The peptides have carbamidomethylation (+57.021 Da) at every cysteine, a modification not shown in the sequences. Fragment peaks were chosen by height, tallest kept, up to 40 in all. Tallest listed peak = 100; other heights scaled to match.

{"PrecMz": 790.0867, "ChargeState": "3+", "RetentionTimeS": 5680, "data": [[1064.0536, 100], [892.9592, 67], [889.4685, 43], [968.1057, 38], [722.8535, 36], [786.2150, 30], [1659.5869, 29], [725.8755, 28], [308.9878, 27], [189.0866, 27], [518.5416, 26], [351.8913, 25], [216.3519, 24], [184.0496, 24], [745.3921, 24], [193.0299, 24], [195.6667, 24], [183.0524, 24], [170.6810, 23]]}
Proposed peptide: IQTLQLQVDEAEERELAVQR
Match confidence: 0.60
Precursor neutral mass: 2367.238 Da
Fragment assignments:
  722.8535 y12^2
  892.9592 y15^2
  1064.0536 y18^2

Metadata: Sample from Sparus aurata. Conditions of this sample: material: liver; trial: overcrowding; time: 54 days. Proteins were digested with trypsin. Acquisition instrument: Q Exactive.